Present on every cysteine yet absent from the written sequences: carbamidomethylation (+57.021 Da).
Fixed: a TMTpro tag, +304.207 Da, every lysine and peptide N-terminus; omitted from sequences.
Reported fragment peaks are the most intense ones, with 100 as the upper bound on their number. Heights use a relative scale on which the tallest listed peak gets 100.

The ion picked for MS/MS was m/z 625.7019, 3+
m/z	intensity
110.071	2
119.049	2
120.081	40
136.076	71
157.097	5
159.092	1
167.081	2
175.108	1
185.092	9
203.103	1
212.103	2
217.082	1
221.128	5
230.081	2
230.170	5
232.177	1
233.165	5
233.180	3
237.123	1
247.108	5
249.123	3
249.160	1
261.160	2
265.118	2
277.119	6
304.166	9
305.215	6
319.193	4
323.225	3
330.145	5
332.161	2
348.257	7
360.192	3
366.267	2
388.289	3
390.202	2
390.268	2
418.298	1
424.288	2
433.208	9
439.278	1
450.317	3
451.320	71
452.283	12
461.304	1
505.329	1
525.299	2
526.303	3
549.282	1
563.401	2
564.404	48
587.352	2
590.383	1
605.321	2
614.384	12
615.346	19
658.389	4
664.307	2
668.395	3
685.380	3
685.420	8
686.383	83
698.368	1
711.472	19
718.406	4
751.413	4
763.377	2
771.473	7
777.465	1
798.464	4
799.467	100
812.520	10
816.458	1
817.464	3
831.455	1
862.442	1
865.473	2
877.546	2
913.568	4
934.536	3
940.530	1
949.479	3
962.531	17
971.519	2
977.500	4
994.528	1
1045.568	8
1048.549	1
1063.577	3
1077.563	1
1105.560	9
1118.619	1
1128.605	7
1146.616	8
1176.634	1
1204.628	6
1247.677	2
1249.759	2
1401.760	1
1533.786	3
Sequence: FYALYTTFIK, very high
PTMs: only the fixed ones
Formula: C81[13C]14H141N13[15N]4O21
Monoisotopic mass: 1874.0839 Da
Share of listed intensity explained: 73%
Neutral mass: 1874.084 Da
Peak identities: b4 799.467 | b3 686.383 | imm(Y) 136.076 | y1 451.320 | y2 564.404 | imm(F) 120.081 | b2 615.346 | y3 711.472 | b5 962.531 | b1 452.283 | y4 812.520 | TT-H2O internal 185.092 | b7-H2O 1146.616 | b6-H2O 1045.568 | a4 771.473 | intact tag 305.215 | TF-CO internal 221.128 | YT-H2O internal 247.108 | FI-CO internal 233.165 | y5 913.568 | a3 658.389 | b6 1063.577 | a5 934.536 | TF internal 249.123 | a1 424.288 | FI internal 261.160 | a2 587.352 | YT internal 265.118 | TT-CO internal 175.108 | YT-CO internal 237.123 | TT internal 203.103
Apparently also in the isolation window: TAHSFEQVLTDITDAIK/4 at m/z 625.10, with b6 977.500 | b7 1105.560 | b8 1204.628 | b11 1533.786

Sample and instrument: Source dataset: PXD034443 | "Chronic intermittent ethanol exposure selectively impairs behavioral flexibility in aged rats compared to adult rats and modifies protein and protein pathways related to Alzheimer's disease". The sample comes from Rattus norvegicus. Sample details: material: hippocampus; time: aged (70 weeks old at start); tmt mix: ethanol gavage and water gavage rats; fraction: 6. Proteins were cut into peptides with trypsin. Instrument used: Q Exactive HF.